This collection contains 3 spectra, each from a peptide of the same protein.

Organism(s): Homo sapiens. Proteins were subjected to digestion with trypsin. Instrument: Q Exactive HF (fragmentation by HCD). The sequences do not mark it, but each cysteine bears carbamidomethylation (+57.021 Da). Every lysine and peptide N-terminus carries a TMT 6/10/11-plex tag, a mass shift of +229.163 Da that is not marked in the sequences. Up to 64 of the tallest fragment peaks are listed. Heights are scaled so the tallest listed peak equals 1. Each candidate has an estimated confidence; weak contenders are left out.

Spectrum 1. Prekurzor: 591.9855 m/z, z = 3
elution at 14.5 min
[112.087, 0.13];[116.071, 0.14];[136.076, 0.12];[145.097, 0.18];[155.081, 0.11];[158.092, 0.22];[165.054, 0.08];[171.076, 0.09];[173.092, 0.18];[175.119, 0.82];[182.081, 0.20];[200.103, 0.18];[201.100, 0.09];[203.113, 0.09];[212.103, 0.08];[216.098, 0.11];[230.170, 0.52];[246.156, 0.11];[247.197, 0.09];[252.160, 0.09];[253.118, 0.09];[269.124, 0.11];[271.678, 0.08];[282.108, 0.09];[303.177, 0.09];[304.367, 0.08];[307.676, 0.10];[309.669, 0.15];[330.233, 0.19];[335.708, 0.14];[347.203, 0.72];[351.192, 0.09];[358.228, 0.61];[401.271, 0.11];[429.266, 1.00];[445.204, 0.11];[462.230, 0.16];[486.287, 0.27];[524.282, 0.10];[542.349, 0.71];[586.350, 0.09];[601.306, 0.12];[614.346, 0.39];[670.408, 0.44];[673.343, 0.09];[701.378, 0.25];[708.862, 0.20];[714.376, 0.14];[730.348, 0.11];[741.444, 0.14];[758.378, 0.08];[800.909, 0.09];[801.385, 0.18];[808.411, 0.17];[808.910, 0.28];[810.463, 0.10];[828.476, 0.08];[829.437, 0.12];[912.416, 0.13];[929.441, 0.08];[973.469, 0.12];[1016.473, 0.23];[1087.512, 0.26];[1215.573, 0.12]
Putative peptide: QALQASQAERDTAR
Certainty: very strong, 99%
Alternative assignments: nothing close
Assignments:
[112.087, 0.13] <imm(R-NH3)>;[116.071, 0.14] <n/a>;[136.076, 0.12] <n/a>;[145.097, 0.18] <internal-TA-CO>;[155.081, 0.11] <internal-TA-H2O>;[158.092, 0.22] <y1-NH3>;[165.054, 0.08] <n/a>;[171.076, 0.09] <n/a>;[173.092, 0.18] <internal-TA>;[175.119, 0.82] <y1>;[182.081, 0.20] <n/a>;[200.103, 0.18] <internal-QA>;[201.100, 0.09] <n/a>;[203.113, 0.09] <n/a>;[212.103, 0.08] <n/a>;[216.098, 0.11] <internal-SQ>;[230.170, 0.52] <whole tag>;[246.156, 0.11] <y2>;[247.197, 0.09] <n/a>;[252.160, 0.09] <n/a>;[253.118, 0.09] <n/a>;[269.124, 0.11] <n/a>;[271.678, 0.08] <n/a>;[282.108, 0.09] <n/a>;[303.177, 0.09] <n/a>;[304.367, 0.08] <n/a>;[307.676, 0.10] <n/a>;[309.669, 0.15] <y5++>;[330.233, 0.19] <a1>;[335.708, 0.14] <n/a>;[347.203, 0.72] <y3>;[351.192, 0.09] <n/a>;[358.228, 0.61] <b1>;[401.271, 0.11] <a2>;[429.266, 1.00] <b2>;[445.204, 0.11] <y4-NH3>;[462.230, 0.16] <y4>;[486.287, 0.27] <n/a>;[524.282, 0.10] <n/a>;[542.349, 0.71] <b3>;[586.350, 0.09] <n/a>;[601.306, 0.12] <y5-NH3>;[614.346, 0.39] <n/a>;[670.408, 0.44] <b4>;[673.343, 0.09] <y12++>;[701.378, 0.25] <n/a>;[708.862, 0.20] <y13++>;[714.376, 0.14] <b11++>;[730.348, 0.11] <y6-NH3>;[741.444, 0.14] <b5>;[758.378, 0.08] <n/a>;[800.909, 0.09] <n/a>;[801.385, 0.18] <y7-NH3>;[808.411, 0.17] <n/a>;[808.910, 0.28] <n/a>;[810.463, 0.10] <b6-H2O>;[828.476, 0.08] <b6>;[829.437, 0.12] <n/a>;[912.416, 0.13] <n/a>;[929.441, 0.08] <y8-NH3>;[973.469, 0.12] <n/a>;[1016.473, 0.23] <y9-NH3>;[1087.512, 0.26] <y10-NH3>;[1215.573, 0.12] <y11-NH3>

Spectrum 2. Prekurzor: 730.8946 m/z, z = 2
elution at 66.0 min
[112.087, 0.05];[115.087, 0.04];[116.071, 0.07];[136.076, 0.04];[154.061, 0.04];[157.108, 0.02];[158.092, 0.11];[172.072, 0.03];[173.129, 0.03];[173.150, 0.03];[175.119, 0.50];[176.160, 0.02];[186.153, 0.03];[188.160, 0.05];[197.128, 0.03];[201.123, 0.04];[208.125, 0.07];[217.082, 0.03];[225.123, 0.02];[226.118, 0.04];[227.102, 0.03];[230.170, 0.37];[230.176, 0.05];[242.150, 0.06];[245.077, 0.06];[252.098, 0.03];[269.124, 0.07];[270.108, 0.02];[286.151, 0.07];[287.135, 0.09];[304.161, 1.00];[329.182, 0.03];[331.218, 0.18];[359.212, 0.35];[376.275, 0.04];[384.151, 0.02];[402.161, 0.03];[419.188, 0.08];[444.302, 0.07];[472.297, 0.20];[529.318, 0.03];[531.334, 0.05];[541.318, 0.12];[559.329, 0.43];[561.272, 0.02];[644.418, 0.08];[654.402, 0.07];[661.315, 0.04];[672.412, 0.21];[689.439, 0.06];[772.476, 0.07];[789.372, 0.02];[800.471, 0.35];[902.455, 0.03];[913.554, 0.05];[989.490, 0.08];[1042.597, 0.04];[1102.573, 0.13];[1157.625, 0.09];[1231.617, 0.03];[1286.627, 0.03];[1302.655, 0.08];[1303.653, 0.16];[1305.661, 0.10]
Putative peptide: ELSIQIEDER
Certainty: very strong, 99%
Alternative assignments: nothing close
Assignments:
[112.087, 0.05] <imm(R-NH3)>;[115.087, 0.04] <n/a>;[116.071, 0.07] <n/a>;[136.076, 0.04] <n/a>;[154.061, 0.04] <n/a>;[157.108, 0.02] <y1-H2O>;[158.092, 0.11] <y1-NH3>;[172.072, 0.03] <n/a>;[173.129, 0.03] <internal-LS-CO>;[173.150, 0.03] <n/a>;[175.119, 0.50] <y1>;[176.160, 0.02] <n/a>;[186.153, 0.03] <n/a>;[188.160, 0.05] <n/a>;[197.128, 0.03] <n/a>;[201.123, 0.04] <internal-LS>;[208.125, 0.07] <n/a>;[217.082, 0.03] <internal-ED-CO>;[225.123, 0.02] <n/a>;[226.118, 0.04] <n/a>;[227.102, 0.03] <n/a>;[230.170, 0.37] <whole tag>;[230.176, 0.05] <n/a>;[242.150, 0.06] <internal-IQ>;[245.077, 0.06] <internal-ED>;[252.098, 0.03] <n/a>;[269.124, 0.07] <n/a>;[270.108, 0.02] <n/a>;[286.151, 0.07] <y2-H2O>;[287.135, 0.09] <y2-NH3>;[304.161, 1.00] <y2>;[329.182, 0.03] <internal-SIQ>;[331.218, 0.18] <a1>;[359.212, 0.35] <b1>;[376.275, 0.04] <n/a>;[384.151, 0.02] <n/a>;[402.161, 0.03] <y3-NH3>;[419.188, 0.08] <y3>;[444.302, 0.07] <a2>;[472.297, 0.20] <b2>;[529.318, 0.03] <n/a>;[531.334, 0.05] <a3>;[541.318, 0.12] <b3-H2O>;[559.329, 0.43] <b3>;[561.272, 0.02] <n/a>;[644.418, 0.08] <a4>;[654.402, 0.07] <b4-H2O>;[661.315, 0.04] <y5>;[672.412, 0.21] <b4>;[689.439, 0.06] <n/a>;[772.476, 0.07] <a5>;[789.372, 0.02] <y6>;[800.471, 0.35] <b5>;[902.455, 0.03] <y7>;[913.554, 0.05] <b6>;[989.490, 0.08] <y8>;[1042.597, 0.04] <b7>;[1102.573, 0.13] <y9>;[1157.625, 0.09] <b8>;[1231.617, 0.03] <n/a>;[1286.627, 0.03] <n/a>;[1302.655, 0.08] <n/a>;[1303.653, 0.16] <n/a>;[1305.661, 0.10] <n/a>

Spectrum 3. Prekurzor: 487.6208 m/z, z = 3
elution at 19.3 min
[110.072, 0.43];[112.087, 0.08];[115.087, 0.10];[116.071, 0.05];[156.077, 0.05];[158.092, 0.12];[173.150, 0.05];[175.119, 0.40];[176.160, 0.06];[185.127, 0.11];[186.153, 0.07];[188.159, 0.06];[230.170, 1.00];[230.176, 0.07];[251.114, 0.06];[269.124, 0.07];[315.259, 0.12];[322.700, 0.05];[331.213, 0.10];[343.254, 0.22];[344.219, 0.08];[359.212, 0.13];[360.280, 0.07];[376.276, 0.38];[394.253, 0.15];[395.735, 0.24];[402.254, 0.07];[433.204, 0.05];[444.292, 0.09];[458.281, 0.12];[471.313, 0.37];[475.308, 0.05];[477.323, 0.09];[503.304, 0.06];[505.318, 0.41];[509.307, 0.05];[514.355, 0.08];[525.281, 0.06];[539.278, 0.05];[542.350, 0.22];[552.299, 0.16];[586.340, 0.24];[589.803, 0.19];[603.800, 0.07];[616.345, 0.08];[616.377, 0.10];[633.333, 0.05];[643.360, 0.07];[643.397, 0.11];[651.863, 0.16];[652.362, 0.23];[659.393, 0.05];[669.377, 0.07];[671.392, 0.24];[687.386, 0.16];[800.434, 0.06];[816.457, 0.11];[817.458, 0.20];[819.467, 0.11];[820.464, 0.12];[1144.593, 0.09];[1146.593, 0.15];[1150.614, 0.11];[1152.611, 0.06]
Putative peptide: LQAEEREK
Certainty: very strong, 99%
Alternative assignments: nothing close
Assignments:
[110.072, 0.43] <n/a>;[112.087, 0.08] <imm(R-NH3)>;[115.087, 0.10] <n/a>;[116.071, 0.05] <n/a>;[156.077, 0.05] <n/a>;[158.092, 0.12] <n/a>;[173.150, 0.05] <n/a>;[175.119, 0.40] <n/a>;[176.160, 0.06] <n/a>;[185.127, 0.11] <n/a>;[186.153, 0.07] <n/a>;[188.159, 0.06] <n/a>;[230.170, 1.00] <whole tag>;[230.176, 0.07] <n/a>;[251.114, 0.06] <n/a>;[269.124, 0.07] <n/a>;[315.259, 0.12] <a1>;[322.700, 0.05] <y3-NH3++>;[331.213, 0.10] <y3++>;[343.254, 0.22] <b1>;[344.219, 0.08] <n/a>;[359.212, 0.13] <n/a>;[360.280, 0.07] <n/a>;[376.276, 0.38] <y1>;[394.253, 0.15] <n/a>;[395.735, 0.24] <y4++>;[402.254, 0.07] <n/a>;[433.204, 0.05] <n/a>;[444.292, 0.09] <n/a>;[458.281, 0.12] <n/a>;[471.313, 0.37] <b2>;[475.308, 0.05] <n/a>;[477.323, 0.09] <n/a>;[503.304, 0.06] <n/a>;[505.318, 0.41] <y2>;[509.307, 0.05] <n/a>;[514.355, 0.08] <a3>;[525.281, 0.06] <n/a>;[539.278, 0.05] <n/a>;[542.350, 0.22] <b3>;[552.299, 0.16] <n/a>;[586.340, 0.24] <n/a>;[589.803, 0.19] <n/a>;[603.800, 0.07] <n/a>;[616.345, 0.08] <n/a>;[616.377, 0.10] <n/a>;[633.333, 0.05] <n/a>;[643.360, 0.07] <n/a>;[643.397, 0.11] <a4>;[651.863, 0.16] <n/a>;[652.362, 0.23] <n/a>;[659.393, 0.05] <n/a>;[669.377, 0.07] <n/a>;[671.392, 0.24] <b4>;[687.386, 0.16] <n/a>;[800.434, 0.06] <b5>;[816.457, 0.11] <n/a>;[817.458, 0.20] <n/a>;[819.467, 0.11] <n/a>;[820.464, 0.12] <n/a>;[1144.593, 0.09] <n/a>;[1146.593, 0.15] <n/a>;[1150.614, 0.11] <n/a>;[1152.611, 0.06] <n/a>

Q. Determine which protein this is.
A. Cingulin (CGN, Q9P2M7).

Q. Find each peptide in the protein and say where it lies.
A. QALQASQAERDTAR (920-933), LQAEEREK (1061-1068), ELSIQIEDER (1084-1093).

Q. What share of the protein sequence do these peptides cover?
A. In residues: 32 of 1203, or 3%.